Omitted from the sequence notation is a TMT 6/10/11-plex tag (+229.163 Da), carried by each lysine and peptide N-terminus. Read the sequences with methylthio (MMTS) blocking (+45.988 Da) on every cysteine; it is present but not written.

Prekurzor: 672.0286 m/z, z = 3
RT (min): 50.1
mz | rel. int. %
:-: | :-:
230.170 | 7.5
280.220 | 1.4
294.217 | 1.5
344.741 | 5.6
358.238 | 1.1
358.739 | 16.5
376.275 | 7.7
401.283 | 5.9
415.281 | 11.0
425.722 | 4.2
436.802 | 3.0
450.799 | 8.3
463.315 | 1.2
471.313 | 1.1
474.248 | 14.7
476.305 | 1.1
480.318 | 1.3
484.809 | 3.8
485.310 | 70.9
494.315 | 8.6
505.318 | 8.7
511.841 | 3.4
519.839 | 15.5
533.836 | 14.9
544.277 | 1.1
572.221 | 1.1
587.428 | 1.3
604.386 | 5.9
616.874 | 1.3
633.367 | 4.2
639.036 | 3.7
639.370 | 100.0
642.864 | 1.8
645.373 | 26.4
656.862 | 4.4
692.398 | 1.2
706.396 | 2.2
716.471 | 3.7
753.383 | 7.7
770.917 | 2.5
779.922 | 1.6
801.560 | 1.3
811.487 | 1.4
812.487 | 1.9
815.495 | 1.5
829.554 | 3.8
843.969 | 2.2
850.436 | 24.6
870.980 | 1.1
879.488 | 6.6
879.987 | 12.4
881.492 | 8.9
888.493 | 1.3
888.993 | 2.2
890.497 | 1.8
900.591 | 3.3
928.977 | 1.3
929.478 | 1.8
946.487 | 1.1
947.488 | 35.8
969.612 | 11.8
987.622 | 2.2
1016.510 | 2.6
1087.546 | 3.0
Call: KEIAS[+79.9663]PPCVEK
Est. probability: 0.99
Calculated mass: 2013.0649 Da
Precursor mass error: -0.4 ppm
Backbone bonds with an ion: 10 of 10
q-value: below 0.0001
Protein match: Microtubule-associated protein (Map4, A0A0G2JFH2)
Organism: Mus musculus
Measured neutral mass: 2013.064 Da
Fragment matches: intact tag (230.170) | b1++ (294.217) | b2++ (358.739) | y1 (376.275) | b3++ (415.281) | y5++ (425.722) | b4++ (450.799) | y6++ (474.248) | b5-H3PO4++ (485.310) | y2 (505.318) | b6-H3PO4++ (533.836) | y8-H3PO4++ (544.277) | int. PPCVE (572.221) | b1 (587.428) | y3 (604.386) | precursor-H3PO4+++ (639.370) | b8-H3PO4++ (656.862) | b9-H3PO4++ (706.396) | b2 (716.471) | y4 (753.383) | b10-H3PO4++ (770.917) | a3 (801.560) | b3 (829.554) | y5 (850.436) | b4 (900.591) | y6-H2O (929.478) | y6 (947.488) | b5-H3PO4 (969.612) | y7-H3PO4 (1016.510) | y8-H3PO4 (1087.546)

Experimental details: The origin of the sample is Mus musculus. Sample conditions: strain: C57BL/6J; material: quadriceps muscle; extract: TiO2 phosphopeptide enrichment (acetyl-lysine flow-through); sex: female; mixed groups: young, aged, aged + Corylin, pooled reference. For digestion, trypsin was used. The peptides were measured on Orbitrap Fusion Lumos.